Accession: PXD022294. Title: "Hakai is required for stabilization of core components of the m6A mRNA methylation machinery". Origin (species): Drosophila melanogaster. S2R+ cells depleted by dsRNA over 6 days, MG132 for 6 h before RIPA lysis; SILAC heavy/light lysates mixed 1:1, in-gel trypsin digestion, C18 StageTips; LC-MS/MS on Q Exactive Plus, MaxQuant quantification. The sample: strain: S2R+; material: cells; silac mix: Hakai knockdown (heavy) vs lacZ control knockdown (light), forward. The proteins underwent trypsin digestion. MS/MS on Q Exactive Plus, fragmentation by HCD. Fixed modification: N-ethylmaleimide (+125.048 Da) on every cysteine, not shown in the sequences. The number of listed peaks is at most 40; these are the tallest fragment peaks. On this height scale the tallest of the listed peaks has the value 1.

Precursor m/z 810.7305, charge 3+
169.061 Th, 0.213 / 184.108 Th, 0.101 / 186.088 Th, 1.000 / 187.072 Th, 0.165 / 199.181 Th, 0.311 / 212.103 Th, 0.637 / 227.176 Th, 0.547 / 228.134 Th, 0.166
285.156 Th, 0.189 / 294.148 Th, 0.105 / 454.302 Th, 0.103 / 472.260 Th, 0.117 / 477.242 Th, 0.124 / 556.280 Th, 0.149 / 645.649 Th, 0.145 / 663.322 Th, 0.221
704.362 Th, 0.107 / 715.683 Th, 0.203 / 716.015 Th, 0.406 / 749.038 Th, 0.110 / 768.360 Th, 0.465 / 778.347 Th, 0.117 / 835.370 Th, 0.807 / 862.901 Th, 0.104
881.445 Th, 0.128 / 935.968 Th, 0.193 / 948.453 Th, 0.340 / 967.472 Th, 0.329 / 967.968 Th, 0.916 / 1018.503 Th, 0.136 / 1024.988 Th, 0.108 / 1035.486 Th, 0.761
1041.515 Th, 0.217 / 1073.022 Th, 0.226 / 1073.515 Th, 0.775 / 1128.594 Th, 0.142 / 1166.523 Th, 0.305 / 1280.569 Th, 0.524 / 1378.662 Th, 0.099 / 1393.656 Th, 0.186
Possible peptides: {"GQVPNPIQ(deam)DFSEVHLPDYVM(ox)K": "80%", "GQVPN(deam)PIQDFSEVHLPDYVM(ox)K": "10%"}
The doubt is over which residue is modified.
Observed mass: 2429.170 Da
Interpreted peaks under the best match: b2-NH3 169.06, b2 186.09, b3 285.16, y2 294.15, y4 556.28, y6-CH4SO 704.36, y18+++ 716.02, y19+++ 749.04, y6 768.36, y14++ 862.90, y7 881.45, y16-CH4SO++ 935.97, y16++ 967.97, y8 1018.50, y17++ 1024.99, y18-CH4SO++ 1041.52, y18++ 1073.52